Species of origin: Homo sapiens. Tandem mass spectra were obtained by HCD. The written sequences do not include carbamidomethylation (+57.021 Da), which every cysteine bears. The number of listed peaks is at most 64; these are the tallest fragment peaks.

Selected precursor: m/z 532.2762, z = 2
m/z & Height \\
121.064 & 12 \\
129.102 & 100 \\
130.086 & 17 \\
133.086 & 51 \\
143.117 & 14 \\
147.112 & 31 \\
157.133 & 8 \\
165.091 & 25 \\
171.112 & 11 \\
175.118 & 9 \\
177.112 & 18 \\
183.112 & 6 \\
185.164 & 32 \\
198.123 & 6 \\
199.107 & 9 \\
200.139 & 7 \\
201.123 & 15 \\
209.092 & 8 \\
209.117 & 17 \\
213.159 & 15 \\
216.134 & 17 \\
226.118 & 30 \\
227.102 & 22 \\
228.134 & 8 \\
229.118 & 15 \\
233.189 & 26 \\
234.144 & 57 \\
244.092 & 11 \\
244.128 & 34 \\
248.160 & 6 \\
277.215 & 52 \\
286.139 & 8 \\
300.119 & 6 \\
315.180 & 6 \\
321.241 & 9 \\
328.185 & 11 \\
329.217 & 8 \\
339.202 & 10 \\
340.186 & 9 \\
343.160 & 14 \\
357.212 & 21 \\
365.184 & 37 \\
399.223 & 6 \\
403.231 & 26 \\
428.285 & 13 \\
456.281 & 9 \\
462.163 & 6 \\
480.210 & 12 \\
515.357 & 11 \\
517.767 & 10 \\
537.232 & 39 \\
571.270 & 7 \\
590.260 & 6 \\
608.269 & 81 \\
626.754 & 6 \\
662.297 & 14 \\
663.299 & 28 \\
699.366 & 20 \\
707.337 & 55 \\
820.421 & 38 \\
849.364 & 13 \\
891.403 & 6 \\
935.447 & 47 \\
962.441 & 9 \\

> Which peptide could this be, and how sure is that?
KDIVAGDMSK (0.99)

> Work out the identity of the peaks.
y1-H2O (129.102); y1-NH3 (130.086); internal VA-CO (143.117); y1 (147.112); internal VA (171.112); internal IV-CO (185.164); internal DI-CO (201.123); internal IV (213.159); a2 (216.134); b2-H2O (226.118); b2-NH3 (227.102); internal VAG (228.134); internal DI (229.118); y2 (234.144); internal AGD (244.092); b2 (244.128); internal DIV (328.185); a3 (329.217); b3-H2O (339.202); b3-NH3 (340.186); internal VAGD (343.160); b3 (357.212); y3 (365.184); internal DIVA (399.223); a4 (428.285); b4 (456.281); y4 (480.210); y5 (537.232); y6-H2O (590.260); y6 (608.269); b7 (699.366); y7 (707.337); y8 (820.421); y9 (935.447)

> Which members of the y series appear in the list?
y1, y2, y3, y4, y5, y6, y7, y8 and y9.

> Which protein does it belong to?
Lymphocyte-specific protein 1 (LSP1, P33241), residues 284 to 293.

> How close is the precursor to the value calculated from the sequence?
The error is -0.1 ppm, given a calculated m/z of 532.2762.

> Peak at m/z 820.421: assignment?
At m/z 820.421: y8, corresponding to the last 8 residues (IVAGDMSK), charge 1+.